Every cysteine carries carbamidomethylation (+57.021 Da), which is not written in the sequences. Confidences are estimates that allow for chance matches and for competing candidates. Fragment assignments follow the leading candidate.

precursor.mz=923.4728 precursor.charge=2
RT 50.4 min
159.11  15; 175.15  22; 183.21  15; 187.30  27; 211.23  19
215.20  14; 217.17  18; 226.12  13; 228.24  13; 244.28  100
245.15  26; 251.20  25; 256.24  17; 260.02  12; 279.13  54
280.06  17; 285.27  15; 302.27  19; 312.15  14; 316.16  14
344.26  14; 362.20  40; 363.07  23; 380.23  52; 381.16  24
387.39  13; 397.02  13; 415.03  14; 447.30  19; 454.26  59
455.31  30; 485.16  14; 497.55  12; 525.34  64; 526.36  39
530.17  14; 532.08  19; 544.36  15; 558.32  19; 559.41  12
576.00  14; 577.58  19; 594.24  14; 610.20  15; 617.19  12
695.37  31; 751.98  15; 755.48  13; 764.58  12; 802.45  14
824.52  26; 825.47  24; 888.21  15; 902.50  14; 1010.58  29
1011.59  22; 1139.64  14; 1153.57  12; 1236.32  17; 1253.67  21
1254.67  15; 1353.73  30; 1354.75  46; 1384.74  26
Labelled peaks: 159.11 [immonium W]; 226.12 [y2-H2O]; 244.28 [y2]; 251.20 [a2]; 279.13 [b2]; 362.20 [b3-H2O]; 380.23 [b3]; 454.26 [y4]; 525.34 [y5]; 594.24 [b5]; 695.37 [y7]; 824.52 [y8]; 1010.58 [y9]; 1011.59 [y9 isotope]; 1353.73 [y12]
Putative peptide: YDTITNQWEAVAPLPK
Certainty: near certain, 99%
Other possibilities: none
PTMs: none
Elemental formula: C85H128N20O26
Mass error: +0.1 ppm
Share of listed intensity explained: 40%
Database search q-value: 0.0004
From protein: Kelch-like protein 29 (KLHL29, Q96CT2)
Location: 703-718
Species: Homo sapiens

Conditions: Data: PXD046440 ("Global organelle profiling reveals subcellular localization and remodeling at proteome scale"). Species in the dataset: Homo sapiens and Human coronavirus OC43. The enzyme used for digestion was trypsin. Acquired on Orbitrap Fusion Lumos with HCD. Expect fragment mass errors of up to 0.5 m/z.